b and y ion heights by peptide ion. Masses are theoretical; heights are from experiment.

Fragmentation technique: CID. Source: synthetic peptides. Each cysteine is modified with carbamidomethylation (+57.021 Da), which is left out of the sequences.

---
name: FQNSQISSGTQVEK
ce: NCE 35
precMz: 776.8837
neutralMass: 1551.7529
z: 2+
mz_array: [276.13, 276.16, 375.22, 390.18, 418.21, 474.75, 477.21, 503.28, 582.30, 604.33, 605.27, 639.32, 661.35, 703.35, 718.35, 748.38, 805.38, 835.42, 892.42, 948.50, 949.44, 1050.49, 1076.56, 1163.59, 1178.54, 1277.61, 1277.63, 1406.65]
intensity_array: [19.8, 19.8, 5.8, 4.8, 0.1, 0.3, 6.2, 8.2, 0.3, 6.2, 16.1, 3.1, 23.3, 3.6, 29.0, 30.7, 4.9, 100.0, 4.9, 48.7, 21.1, 3.9, 13.5, 18.2, 4.4, 49.4, 49.4, 8.3]
annotation: ["b2", "y2", "y3", "b3", "y8^2", "y9^2", "b4", "y4", "y11^2", "y5", "b5", "y12^2", "y6", "y13^2", "b6", "y7", "b7", "y8", "b8", "y9", "b9", "b10", "y10", "y11", "b11", "b12", "y12", "b13"]

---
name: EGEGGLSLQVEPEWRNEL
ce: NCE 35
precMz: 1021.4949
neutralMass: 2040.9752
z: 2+
mz_array: [316.11, 373.14, 375.19, 430.16, 531.29, 543.24, 586.29, 630.27, 650.32, 717.37, 743.36, 750.38, 806.92, 834.40, 835.43, 846.41, 863.94, 871.42, 891.43, 928.46, 943.46, 955.95, 956.97, 970.48, 1072.51, 1099.53, 1171.57, 1196.58, 1299.63, 1325.62, 1412.72, 1499.75, 1511.70, 1612.83, 1667.80, 1669.85, 1726.88, 1781.85, 1855.92, 1910.89]
intensity_array: [0.1, 0.2, 0.3, 0.4, 8.5, 1.6, 0.8, 1.3, 0.4, 15.5, 3.6, 0.4, 0.4, 1.9, 3.4, 2.7, 4.2, 5.4, 3.8, 2.2, 100.0, 10.6, 9.3, 15.1, 52.8, 28.3, 21.9, 0.8, 21.3, 5.5, 8.1, 13.1, 4.0, 1.1, 1.5, 0.9, 0.4, 0.1, 0.1, 0.1]
annotation: ["b3", "b4", "y3", "b5", "y4", "b6", "y9^2", "b7", "y10^2", "y5", "b8", "y12^2", "y13^2", "b15^2", "y14^2", "y6", "y15^2", "b9", "b16^2", "y16^2", "y7", "b17^2", "y17^2", "b10", "y8", "b11", "y9", "b12", "y10", "b13", "y11", "y12", "b14", "y13", "b15", "y14", "y15", "b16", "y16", "b17"]

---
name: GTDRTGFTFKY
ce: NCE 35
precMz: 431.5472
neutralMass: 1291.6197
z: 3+
mz_array: [155.59, 159.08, 182.08, 215.61, 229.13, 266.13, 274.10, 279.65, 294.64, 310.18, 353.18, 368.17, 381.69, 418.70, 430.20, 457.24, 492.23, 510.27, 531.25, 556.28, 558.29, 567.78, 588.27, 618.31, 705.36, 735.34, 762.38, 836.39, 863.43, 983.46]
intensity_array: [0.1, 12.7, 8.4, 1.0, 1.6, 2.2, 0.6, 26.6, 5.6, 3.3, 15.7, 30.1, 0.7, 8.7, 0.1, 27.2, 1.2, 4.1, 2.9, 10.1, 100.0, 84.5, 9.7, 0.2, 4.7, 10.1, 1.1, 0.6, 0.4, 1.4]
annotation: ["y2^2", "b2", "y1", "b4^2", "y3^2", "b5^2", "b3", "y4^2", "b6^2", "y2", "y5^2", "b7^2", "y6^2", "b8^2", "b4", "y3", "b9^2", "y8^2", "b5", "b10^2", "y4", "y9^2", "b6", "y10^2", "y5", "b7", "y6", "b8", "y7", "b9"]

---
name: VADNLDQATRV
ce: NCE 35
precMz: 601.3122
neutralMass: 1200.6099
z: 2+
mz_array: [171.11, 274.19, 286.14, 345.18, 375.24, 400.18, 401.72, 446.27, 458.75, 513.27, 516.26, 542.77, 551.78, 574.33, 628.29, 689.36, 756.35, 802.44, 827.39, 916.48, 928.44, 1031.51, 1084.54, 1102.55]
intensity_array: [1.2, 26.5, 5.4, 0.1, 25.3, 5.5, 0.5, 29.8, 0.9, 23.1, 11.2, 100.0, 7.9, 27.0, 11.3, 85.0, 6.4, 15.9, 8.4, 11.6, 10.0, 22.4, 1.0, 3.3]
annotation: ["b2", "y2", "b3", "y6^2", "y3", "b4", "y7^2", "y4", "y8^2", "b5", "y9^2", "b10^2", "y10^2", "y5", "b6", "y6", "b7", "y7", "b8", "y8", "b9", "y9", "b10", "y10"]